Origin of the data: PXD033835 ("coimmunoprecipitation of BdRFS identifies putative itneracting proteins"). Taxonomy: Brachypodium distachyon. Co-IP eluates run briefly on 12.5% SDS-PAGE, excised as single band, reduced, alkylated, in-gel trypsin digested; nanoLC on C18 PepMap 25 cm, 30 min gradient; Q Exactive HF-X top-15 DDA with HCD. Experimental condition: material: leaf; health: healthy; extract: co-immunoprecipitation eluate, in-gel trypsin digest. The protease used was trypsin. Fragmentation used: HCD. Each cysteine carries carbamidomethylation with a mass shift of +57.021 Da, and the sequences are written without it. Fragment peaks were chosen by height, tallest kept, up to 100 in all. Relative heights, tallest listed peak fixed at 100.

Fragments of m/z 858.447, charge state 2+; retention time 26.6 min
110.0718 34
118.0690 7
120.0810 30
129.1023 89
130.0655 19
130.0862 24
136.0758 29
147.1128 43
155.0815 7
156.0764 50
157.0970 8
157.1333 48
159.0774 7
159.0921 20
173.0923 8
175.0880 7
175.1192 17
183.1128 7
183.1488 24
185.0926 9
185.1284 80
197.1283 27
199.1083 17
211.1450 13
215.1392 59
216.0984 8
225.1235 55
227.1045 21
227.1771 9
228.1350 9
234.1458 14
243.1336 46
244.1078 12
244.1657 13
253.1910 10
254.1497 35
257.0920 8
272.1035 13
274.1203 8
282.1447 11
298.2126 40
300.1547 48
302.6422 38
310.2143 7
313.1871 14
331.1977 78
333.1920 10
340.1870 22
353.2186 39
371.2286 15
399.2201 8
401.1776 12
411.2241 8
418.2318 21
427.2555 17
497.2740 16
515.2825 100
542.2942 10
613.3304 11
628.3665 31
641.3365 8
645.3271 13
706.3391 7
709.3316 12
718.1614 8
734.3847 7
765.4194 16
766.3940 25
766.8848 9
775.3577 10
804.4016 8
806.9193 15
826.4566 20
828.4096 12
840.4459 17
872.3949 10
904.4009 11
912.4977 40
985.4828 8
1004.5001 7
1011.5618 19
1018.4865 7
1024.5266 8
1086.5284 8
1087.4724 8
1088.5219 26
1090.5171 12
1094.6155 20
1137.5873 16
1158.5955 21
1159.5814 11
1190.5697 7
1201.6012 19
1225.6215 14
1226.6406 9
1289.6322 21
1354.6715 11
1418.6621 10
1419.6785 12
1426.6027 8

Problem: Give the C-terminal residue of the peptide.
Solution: Lysine, K.

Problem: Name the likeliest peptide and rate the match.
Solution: ALLEMM[+15.9949]VFHLPSPSK (very high, 98%)

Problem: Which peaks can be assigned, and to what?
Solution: 110.0718 [imm H] | 120.0810 [imm F] | 129.1023 [y1-H2O] | 130.0862 [y1-NH3] | 147.1128 [y1] | 157.1333 [a2] | 185.1284 [b2] | 234.1458 [y2] | 282.1447 [PSP internal] | 298.2126 [b3] | 313.1871 [y3-H2O] | 331.1977 [y3] | 418.2318 [y4] | 427.2555 [b4] | 497.2740 [y5-H2O] | 515.2825 [y5] | 628.3665 [y6] | 641.3365 [b6-CH4SO] | 645.3271 [y11++] | 734.3847 [y13-CH4SO++] | 765.4194 [y7] | 766.3940 [y13++] | 804.4016 [b7] | 912.4977 [y8] | 1011.5618 [y9] | 1024.5266 [b9-CH4SO] | 1088.5219 [b9] | 1158.5955 [y10] | 1201.6012 [b10] | 1289.6322 [y11] | 1418.6621 [y12]

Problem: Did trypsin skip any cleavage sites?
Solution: No missed cleavages.